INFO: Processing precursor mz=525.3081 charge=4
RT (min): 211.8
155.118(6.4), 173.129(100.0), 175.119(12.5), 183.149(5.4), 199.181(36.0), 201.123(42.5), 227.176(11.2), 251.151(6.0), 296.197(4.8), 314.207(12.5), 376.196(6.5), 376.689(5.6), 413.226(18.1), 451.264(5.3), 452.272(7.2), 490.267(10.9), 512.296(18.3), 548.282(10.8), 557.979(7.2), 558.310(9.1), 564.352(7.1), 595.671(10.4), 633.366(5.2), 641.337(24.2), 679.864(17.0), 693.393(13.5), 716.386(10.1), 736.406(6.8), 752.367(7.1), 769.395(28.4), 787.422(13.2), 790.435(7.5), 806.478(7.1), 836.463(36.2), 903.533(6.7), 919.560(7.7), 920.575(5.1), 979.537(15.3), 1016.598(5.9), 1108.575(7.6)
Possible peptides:
  SLLISILHLEPIQEVTHR, near certain, 99%
PTMs: none | Elemental formula: C95H160N26O27 | Precursor error: +4.1 ppm | Intensity explained: 80% | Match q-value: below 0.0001 | Residues whose order the peaks leave open: S1-L2, S5-I6, H8-L9, P11-I12, T16-H17
Interpreted peaks:
155.118(6.4) "none", 173.129(100.0) "a2", 175.119(12.5) "y1", 183.149(5.4) "none", 199.181(36.0) "int. LL-CO", 201.123(42.5) "b2", 227.176(11.2) "int. LL", 251.151(6.0) "int. LH", 296.197(4.8) "b3-H2O", 314.207(12.5) "b3", 376.196(6.5) "y6-H2O++", 376.689(5.6) "y6-NH3++", 413.226(18.1) "y3", 451.264(5.3) "int. SILH", 452.272(7.2) "none", 490.267(10.9) "y8++", 512.296(18.3) "y4", 548.282(10.8) "none", 557.979(7.2) "y14+++", 558.310(9.1) "y14+++ isotope", 564.352(7.1) "none", 595.671(10.4) "y15+++", 633.366(5.2) "y16+++", 641.337(24.2) "y5", 679.864(17.0) "y11++", 693.393(13.5) "none", 716.386(10.1) "none", 736.406(6.8) "y12++", 752.367(7.1) "y6-NH3", 769.395(28.4) "y6", 787.422(13.2) "none", 790.435(7.5) "none", 806.478(7.1) "none", 836.463(36.2) "y14++", 903.533(6.7) "none", 919.560(7.7) "none", 920.575(5.1) "none", 979.537(15.3) "y8", 1016.598(5.9) "none", 1108.575(7.6) "y9"

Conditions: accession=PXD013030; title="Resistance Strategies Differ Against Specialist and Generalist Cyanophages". Digestion protease: trypsin. Instrument: Q Exactive (fragmentation by HCD).